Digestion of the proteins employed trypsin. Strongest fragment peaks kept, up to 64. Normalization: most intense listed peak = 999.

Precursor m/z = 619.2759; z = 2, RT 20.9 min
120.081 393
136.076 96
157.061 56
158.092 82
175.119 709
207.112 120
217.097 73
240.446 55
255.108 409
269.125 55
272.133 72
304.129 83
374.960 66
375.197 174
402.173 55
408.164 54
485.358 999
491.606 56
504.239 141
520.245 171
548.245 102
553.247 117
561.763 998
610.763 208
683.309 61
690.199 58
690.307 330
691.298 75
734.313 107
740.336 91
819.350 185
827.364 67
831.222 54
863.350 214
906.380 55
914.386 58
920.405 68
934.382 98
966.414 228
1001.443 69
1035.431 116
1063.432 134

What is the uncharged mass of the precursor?
1236.537 Da, the result of (m/z minus 1.00728) times 2.

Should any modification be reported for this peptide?
The answer is no.

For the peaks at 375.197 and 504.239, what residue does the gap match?
Subtraction gives 129.042, which matches the residue mass of glutamate (E) (129.043).

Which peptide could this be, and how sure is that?
DRFEGEEAER
Estimated confidence: 0.99

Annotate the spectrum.
120.081	immonium F
158.092	y1-NH3
175.119	y1
255.108	b2-NH3
272.133	b2
375.197	y3
402.173	b3-NH3
504.239	y4
548.245	b4
553.247	y9-NH3++
561.763	y9++
610.763	precursor-NH3++
690.307	y6
734.313	b6
819.350	y7
863.350	b7
934.382	b8
966.414	y8
1035.431	a9
1063.432	b9
Another precursor seems to contribute: FSSSSGYGGGSSR/2 at m/z 618.27, with y6 520.245, y7 683.309, y8 740.336, y9 827.364